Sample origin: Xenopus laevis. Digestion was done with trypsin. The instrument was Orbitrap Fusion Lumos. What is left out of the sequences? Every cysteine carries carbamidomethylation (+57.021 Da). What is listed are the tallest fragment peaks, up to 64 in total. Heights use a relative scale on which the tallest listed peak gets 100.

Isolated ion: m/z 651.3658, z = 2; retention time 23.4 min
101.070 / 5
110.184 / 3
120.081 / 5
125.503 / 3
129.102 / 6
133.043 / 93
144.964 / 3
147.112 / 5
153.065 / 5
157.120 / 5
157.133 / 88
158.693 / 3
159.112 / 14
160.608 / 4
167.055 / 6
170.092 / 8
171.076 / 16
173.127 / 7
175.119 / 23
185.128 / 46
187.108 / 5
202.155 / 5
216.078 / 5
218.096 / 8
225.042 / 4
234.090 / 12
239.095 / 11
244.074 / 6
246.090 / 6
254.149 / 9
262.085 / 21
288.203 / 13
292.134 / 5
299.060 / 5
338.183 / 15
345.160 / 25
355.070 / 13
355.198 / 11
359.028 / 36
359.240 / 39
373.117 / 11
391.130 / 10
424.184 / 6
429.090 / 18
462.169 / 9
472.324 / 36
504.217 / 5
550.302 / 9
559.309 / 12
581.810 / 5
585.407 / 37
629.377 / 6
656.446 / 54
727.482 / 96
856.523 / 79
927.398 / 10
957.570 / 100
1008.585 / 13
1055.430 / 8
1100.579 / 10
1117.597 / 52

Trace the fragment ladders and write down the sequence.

Precursor m/z = 651.3658, charge = 2+, neutral mass = 1300.717 Da.

The y series is read from the C-terminus and starts from water plus a proton (19.018):
y1 175.119: +156.101 = R
y2 288.203: +113.084 = L/I
y3 359.240: +71.037 = A
y4 472.324: +113.084 = L/I
y5 585.407: +113.083 = L/I
y6 656.446: +71.039 = A
y7 727.482: +71.036 = A
y8 856.523: +129.041 = E
y9 957.570: +101.047 = T
y10 1117.597: +160.027 = C(+57.02)
Delta mass, final y ion to intact peptide (MH+): 184.13 = a gap that could be A + L/I

b series, N-terminal end first, starting from the mass of a proton (1.007):
b2 185.128: +184.121 = a gap that could be A + L/I
b3 345.160: +160.032 = C(+57.02)

Reading, N- to C-terminus: [184.121]CTEAALLALR (unresolved stretches are given as masses). Each L may be isoleucine.

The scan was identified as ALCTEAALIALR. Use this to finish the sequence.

Gap 184.121 -> AL (184.121)
Whole peptide: calculated 1300.717 Da, measured 1300.717.

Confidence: very high
Ions assigned:
175.12,y1
288.20,y2
359.24,y3
472.32,y4
585.41,y5
656.45,y6
727.48,y7
856.52,y8
957.57,y9
1117.60,y10
559.31,y10++
185.13,b2
345.16,b3
1100.58,y10-NH3
550.30,y10-H2O++
157.13,a2
234.09,int CT-CO
244.07,int CT-H2O
262.09,int CT
373.12,int CTE-H2O
391.13,int CTE
462.17,int CTEA
133.04,immonium C(cam)